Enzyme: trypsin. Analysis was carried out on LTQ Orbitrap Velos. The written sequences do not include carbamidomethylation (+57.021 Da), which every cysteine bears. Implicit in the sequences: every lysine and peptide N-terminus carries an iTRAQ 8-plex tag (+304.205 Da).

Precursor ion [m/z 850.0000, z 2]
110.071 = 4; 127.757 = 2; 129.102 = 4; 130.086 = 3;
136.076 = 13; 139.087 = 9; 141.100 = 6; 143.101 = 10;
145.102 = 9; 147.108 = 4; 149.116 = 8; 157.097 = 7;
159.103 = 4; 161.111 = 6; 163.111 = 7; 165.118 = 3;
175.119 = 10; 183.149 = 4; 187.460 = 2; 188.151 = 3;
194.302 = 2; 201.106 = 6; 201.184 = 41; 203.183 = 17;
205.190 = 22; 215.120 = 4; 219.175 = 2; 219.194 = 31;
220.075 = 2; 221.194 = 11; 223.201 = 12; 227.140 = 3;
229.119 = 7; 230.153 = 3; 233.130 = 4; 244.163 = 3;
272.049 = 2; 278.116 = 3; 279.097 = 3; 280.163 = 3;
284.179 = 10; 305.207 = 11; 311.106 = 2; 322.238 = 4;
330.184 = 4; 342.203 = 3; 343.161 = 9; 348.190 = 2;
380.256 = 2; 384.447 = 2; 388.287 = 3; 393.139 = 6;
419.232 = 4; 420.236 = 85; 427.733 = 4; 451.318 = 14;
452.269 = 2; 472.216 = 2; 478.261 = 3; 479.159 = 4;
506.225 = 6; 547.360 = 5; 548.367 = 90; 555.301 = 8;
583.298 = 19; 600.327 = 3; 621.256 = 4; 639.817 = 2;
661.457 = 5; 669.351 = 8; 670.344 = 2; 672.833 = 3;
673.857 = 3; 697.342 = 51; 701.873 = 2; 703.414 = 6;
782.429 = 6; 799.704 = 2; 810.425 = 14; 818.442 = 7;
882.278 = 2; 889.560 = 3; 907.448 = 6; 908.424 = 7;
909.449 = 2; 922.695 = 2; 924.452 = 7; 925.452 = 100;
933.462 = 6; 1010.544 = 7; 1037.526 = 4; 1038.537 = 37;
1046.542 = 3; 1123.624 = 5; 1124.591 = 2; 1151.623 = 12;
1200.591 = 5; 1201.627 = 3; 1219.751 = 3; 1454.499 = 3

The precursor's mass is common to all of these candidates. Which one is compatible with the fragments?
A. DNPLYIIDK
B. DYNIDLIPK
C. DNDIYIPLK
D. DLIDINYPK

B

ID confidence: 0.99
Fragment annotation: 136.08 = imm Y, 229.12 = internal ID, 342.20 = internal IDL, 343.16 = internal NID, 420.24 = b1, 451.32 = y1, 506.23 = internal YNID, 548.37 = y2, 555.30 = a2, 583.30 = b2, 661.46 = y3, 669.35 = a3, 697.34 = b3, 782.43 = a4, 810.43 = b4, 889.56 = y5, 907.45 = b5-H2O, 908.42 = b5-NH3, 925.45 = b5, 1010.54 = a6, 1038.54 = b6, 1123.62 = a7, 1151.62 = b7